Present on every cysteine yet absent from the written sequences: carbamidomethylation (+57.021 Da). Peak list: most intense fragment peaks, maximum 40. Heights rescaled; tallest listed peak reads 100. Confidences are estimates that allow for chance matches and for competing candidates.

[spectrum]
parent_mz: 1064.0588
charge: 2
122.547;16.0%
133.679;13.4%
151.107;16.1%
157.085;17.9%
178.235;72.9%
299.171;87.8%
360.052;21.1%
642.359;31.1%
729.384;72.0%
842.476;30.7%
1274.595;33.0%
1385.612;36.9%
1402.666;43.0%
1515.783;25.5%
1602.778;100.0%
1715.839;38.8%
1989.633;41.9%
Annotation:
642.36	y5
729.38	y6
842.48	y7
1274.60	y11
1402.67	y12
1602.78	y14
1715.84	y15
299.17	b3
1385.61	y12-NH3
Top candidate: LGQLLSLQDDAMISPELQR (very likely)
Modified residues: none; Calculated monoisotopic mass: 2126.1042 Da; Precursor mass error: -0.5 ppm; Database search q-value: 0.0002; Protein: Atypical kinase COQ8B, mitochondrial-like (LOC113500061, A0A7E5W7P9); Organism: Trichoplusia ni; Observed mass: 2126.103 Da

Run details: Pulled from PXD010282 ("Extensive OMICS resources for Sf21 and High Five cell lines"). Species listed for the study: Spodoptera frugiperda and Trichoplusia ni. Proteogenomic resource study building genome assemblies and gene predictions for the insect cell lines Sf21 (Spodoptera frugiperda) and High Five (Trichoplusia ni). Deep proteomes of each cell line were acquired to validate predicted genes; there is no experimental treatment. Recorded for this sample: strain: High Five; material: cells; extract: tryptic peptides, high pH reversed-phase prefractionated; method: MaxQuant Andromeda peak list, HCD FTMS. Proteolytic enzyme: trypsin. Note that fragments of known charge are reported as if singly charged.